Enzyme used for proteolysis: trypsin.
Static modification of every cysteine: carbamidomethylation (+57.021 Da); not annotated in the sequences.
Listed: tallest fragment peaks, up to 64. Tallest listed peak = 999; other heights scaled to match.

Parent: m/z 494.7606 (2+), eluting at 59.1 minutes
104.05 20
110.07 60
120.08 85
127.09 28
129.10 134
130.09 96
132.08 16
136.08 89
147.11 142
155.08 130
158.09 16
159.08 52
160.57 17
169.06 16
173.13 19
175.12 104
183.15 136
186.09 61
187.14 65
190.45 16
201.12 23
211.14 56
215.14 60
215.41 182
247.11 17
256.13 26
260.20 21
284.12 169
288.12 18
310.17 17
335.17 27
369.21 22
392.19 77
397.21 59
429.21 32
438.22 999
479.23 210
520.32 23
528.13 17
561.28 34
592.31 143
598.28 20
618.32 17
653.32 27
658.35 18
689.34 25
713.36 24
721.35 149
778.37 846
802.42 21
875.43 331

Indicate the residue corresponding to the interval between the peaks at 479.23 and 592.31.
A gap of 113.08 fits leucine or isoleucine (L/I), residue mass 113.08.

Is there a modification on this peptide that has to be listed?
No, none.

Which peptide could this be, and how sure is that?
LPGEISGGMK (very strong, 99%)

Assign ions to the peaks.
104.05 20 Imm-M
110.07 60 n/a
120.08 85 n/a
127.09 28 internal PG-CO
129.10 134 y1-H2O
130.09 96 y1-NH3
132.08 16 n/a
136.08 89 n/a
147.11 142 y1
155.08 130 internal PG
158.09 16 n/a
159.08 52 n/a
160.57 17 n/a
169.06 16 n/a
173.13 19 internal IS-CO
175.12 104 n/a
183.15 136 a2
186.09 61 n/a
187.14 65 n/a
190.45 16 n/a
201.12 23 internal IS
211.14 56 b2
215.14 60 n/a
215.41 182 n/a
247.11 17 n/a
256.13 26 n/a
260.20 21 n/a
284.12 169 internal PGE
288.12 18 n/a
310.17 17 n/a
335.17 27 y3
369.21 22 a4
392.19 77 y4
397.21 59 b4
429.21 32 y9-H2O^2
438.22 999 y9^2
479.23 210 y5
520.32 23 n/a
528.13 17 n/a
561.28 34 n/a
592.31 143 y6
598.28 20 n/a
618.32 17 n/a
653.32 27 n/a
658.35 18 n/a
689.34 25 n/a
713.36 24 n/a
721.35 149 y7
778.37 846 y8
802.42 21 n/a
875.43 331 y9

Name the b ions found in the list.
b2 and b4.

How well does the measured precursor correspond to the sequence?
Against the calculated m/z of 494.7602, the error is +0.7 ppm.

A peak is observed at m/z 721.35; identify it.
Ion: y7. m/z: 721.35. Corresponds to the last 7 residues (EISGGMK), charge 1+.

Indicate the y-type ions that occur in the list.
y1, y3, y4, y5, y6, y7, y8 and y9.